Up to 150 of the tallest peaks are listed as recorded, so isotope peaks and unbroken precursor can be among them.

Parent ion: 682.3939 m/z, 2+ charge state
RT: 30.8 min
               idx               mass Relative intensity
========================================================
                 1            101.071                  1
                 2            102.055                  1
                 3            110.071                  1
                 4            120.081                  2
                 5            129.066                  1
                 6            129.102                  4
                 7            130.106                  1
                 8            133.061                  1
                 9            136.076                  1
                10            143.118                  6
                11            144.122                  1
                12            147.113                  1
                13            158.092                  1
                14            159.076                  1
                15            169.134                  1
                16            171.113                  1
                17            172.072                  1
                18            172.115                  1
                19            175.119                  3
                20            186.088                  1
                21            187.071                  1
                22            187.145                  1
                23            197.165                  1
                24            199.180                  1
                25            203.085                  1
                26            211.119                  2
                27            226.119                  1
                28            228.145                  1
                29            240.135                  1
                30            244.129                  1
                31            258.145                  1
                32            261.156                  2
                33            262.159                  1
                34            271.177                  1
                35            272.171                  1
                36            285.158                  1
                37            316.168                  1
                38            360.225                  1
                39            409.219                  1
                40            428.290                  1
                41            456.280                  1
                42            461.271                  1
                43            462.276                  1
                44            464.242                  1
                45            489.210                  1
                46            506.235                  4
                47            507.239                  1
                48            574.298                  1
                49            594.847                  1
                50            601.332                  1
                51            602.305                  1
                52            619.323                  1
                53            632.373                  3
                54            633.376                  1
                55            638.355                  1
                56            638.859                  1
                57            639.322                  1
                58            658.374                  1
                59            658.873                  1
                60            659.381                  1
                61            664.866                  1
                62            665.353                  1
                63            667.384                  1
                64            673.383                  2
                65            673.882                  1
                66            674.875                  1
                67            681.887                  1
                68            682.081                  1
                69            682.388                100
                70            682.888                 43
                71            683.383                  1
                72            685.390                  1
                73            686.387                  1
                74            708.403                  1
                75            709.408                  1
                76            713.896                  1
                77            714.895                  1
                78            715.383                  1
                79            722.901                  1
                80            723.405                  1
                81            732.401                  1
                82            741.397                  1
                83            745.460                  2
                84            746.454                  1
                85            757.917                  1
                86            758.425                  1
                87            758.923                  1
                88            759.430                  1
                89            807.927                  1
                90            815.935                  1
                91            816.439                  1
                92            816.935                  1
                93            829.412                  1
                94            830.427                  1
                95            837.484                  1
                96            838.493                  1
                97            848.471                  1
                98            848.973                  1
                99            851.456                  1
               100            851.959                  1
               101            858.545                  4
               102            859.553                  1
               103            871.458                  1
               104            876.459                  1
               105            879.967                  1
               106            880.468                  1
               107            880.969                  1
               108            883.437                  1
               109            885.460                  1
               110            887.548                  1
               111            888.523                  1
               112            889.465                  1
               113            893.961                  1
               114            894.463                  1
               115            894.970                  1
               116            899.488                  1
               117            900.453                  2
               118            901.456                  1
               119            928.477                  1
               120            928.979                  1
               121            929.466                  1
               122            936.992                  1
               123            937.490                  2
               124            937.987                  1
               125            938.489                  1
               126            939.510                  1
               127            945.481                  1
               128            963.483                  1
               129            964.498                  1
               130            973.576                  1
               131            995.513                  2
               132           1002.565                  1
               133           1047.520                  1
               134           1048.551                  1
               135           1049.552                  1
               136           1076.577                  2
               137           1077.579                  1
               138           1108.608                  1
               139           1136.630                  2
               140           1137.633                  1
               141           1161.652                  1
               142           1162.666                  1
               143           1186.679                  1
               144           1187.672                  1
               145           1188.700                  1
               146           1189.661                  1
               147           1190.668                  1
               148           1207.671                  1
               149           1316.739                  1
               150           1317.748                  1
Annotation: y1 at 175.12, y6 at 632.37, y7 at 745.46, y8 at 858.55, y9 at 973.58, y10 at 1136.63, b2 at 228.15, b4 at 506.24, b5 at 619.32, b6 at 732.40, b8 at 876.46, b9 at 963.48, b10 at 1076.58, b11 at 1189.66, y1-NH3 at 158.09, y2-NH3 at 271.18, y11-NH3++ at 638.36, b2-NH3 at 211.12, b4-NH3 at 489.21, b6-NH3 at 715.38, b9-H2O at 945.48, precursor-H2O++ at 673.38, precursor++ at 682.39, imm(Y) at 136.08, b4 isotope at 507.24, y6 isotope at 633.38, y11-NH3++ isotope at 638.86, precursor-H2O++ isotope at 673.88, precursor++ isotope at 682.89, y8 isotope at 859.55, b10 isotope at 1077.58, y10 isotope at 1137.63, b11 isotope at 1190.67
Top hit: ARYDLIGSSLLR (fairly confident)
PTMs: none; Chemical formula: C60H102N18O18; Taxon: Akkermansia muciniphila; Order taken from the database: A1-R2, G7-S8
Another precursor seems to contribute: SAVLTGYELGLSR/2 at m/z 683.37, with b2 at 159.08, b3 at 258.15, y8 at 894.46, y9 at 995.51, y10 at 1108.61, y11 at 1207.67

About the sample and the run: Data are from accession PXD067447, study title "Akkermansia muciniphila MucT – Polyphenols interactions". The material is from Akkermansia muciniphila ATCC BAA-835. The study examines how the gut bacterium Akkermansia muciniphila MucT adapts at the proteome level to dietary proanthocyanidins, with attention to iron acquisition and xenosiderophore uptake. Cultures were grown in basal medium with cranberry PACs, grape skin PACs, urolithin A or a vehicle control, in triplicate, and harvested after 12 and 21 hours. The digestion used trypsin. The mass spectrometer used was Orbitrap Exploris 480, with HCD as the fragmentation method.